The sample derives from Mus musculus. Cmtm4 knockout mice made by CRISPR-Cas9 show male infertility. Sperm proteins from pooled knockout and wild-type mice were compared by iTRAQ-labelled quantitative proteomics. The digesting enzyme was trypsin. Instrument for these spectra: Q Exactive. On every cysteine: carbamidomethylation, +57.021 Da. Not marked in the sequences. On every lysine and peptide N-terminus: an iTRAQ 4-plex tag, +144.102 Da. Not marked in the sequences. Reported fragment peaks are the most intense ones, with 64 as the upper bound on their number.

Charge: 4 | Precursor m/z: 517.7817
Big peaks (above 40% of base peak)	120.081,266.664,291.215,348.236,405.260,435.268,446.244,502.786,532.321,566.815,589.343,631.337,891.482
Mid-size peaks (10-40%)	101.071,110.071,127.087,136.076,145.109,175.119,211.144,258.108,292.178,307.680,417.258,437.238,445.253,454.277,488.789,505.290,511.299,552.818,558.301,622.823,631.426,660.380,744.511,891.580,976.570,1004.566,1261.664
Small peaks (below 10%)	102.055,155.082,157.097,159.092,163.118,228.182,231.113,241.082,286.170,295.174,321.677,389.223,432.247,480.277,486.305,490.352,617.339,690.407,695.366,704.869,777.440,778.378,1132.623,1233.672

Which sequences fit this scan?
RELFSNLQEFAGPSGK
Certainty: 99%

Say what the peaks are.
435.268	y3
120.081	imm. F
446.244	b6^2
566.815	b8^2
348.236	y2
891.482	b6
291.215	y1
631.337	b9^2
502.786	b7^2
532.321	y4
589.343	y5
266.664	y4^2
1004.566	b7
976.570	a7
145.109	cleaved tag
127.087	int(GP-CO)
660.380	y6
437.238	b6-H2O^2
622.823	b9-NH3^2
417.258	y3-H2O
558.301	b8-NH3^2
258.108	int(QE)
101.071	imm. Q
1261.664	b9
155.082	int(GP)
1132.623	b8
389.223	b5^2
690.407	b4
777.440	b5
102.055	imm. E
295.174	y5^2
1233.672	a9
286.170	y5-H2O^2
704.869	b10^2

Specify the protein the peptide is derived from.
Methyltransferase hypoxia inducible domain containing 1 (Methig1, Q76I26), residues 56 to 71 (not unique: other genes encoding it, 2).